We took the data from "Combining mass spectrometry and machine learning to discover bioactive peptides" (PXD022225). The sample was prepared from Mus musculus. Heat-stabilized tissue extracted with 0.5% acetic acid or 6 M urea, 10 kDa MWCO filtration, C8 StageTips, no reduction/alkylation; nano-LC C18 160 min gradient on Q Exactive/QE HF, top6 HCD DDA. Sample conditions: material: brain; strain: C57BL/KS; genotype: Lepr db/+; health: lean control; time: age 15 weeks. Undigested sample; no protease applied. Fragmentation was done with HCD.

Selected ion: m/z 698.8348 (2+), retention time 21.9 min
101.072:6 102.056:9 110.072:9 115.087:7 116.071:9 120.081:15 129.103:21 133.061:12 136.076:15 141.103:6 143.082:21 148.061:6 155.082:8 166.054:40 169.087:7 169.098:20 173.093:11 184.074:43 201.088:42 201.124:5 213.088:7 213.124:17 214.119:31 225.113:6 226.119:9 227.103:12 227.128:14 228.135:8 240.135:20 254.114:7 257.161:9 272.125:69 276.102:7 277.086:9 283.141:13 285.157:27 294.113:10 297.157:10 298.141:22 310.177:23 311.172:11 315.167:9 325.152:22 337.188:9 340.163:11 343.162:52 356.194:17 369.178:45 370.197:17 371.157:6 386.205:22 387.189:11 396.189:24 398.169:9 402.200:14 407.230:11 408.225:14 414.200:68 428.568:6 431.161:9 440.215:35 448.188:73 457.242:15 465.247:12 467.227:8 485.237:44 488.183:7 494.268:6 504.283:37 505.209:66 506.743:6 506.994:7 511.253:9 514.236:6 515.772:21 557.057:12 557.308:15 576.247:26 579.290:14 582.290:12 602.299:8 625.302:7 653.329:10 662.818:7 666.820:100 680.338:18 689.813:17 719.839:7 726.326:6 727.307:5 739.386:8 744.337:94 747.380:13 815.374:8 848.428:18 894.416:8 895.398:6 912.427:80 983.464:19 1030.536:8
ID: AEAAAAPAPAAGPGQM[Oxidation] - secure
Modifications: oxidation on M16
Theoretical neutral mass: 1395.6453 Da
Error: +7.0 ppm
Bond coverage: 12 of 15
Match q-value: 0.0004
Precursor neutral mass: 1395.655 Da
Peak annotations:
* 166.054 = y1+
* 294.113 = y2+
* 448.188 = y4+
* 505.209 = y5+
* 576.247 = y6+
* 744.337 = y8+
* 815.374 = y9+
* 912.427 = y10+
* 983.464 = y11+
* 201.088 = b2+
* 272.125 = b3+
* 343.162 = b4+
* 414.200 = b5+
* 485.237 = b6+
* 582.290 = b7+
* 653.329 = b8+
* 276.102 = y2-H2O+
* 277.086 = y2-NH3+
* 431.161 = y4-NH3+
* 488.183 = y5-NH3+
* 680.338 = y8-CH4SO+
* 727.307 = y8-NH3+
* 848.428 = y10-CH4SO+
* 895.398 = y10-NH3+
* 254.114 = b3-H2O+
* 325.152 = b4-H2O+
* 396.189 = b5-H2O+
* 467.227 = b6-H2O+
* 173.093 = a2+
* 315.167 = a4+
* 386.205 = a5+
* 457.242 = a6+
* 115.087 = internal-AA-CO
* 141.103 = internal-AP-CO
* 143.082 = internal-AA
* 155.082 = internal-GP
* 169.098 = internal-AP
* 214.119 = internal-AAA
* 226.119 = internal-AGP
* 240.135 = internal-AAP
* 283.141 = internal-PGQ
* 285.157 = internal-AAAA
* 297.157 = internal-PAAG
* 311.172 = internal-AAAP
* 337.188 = internal-APAP
* 340.163 = internal-GPGQ
* 408.225 = internal-PAPAA
* 465.247 = internal-PAPAAG
* 101.072 = immonium Q
* 102.056 = immonium E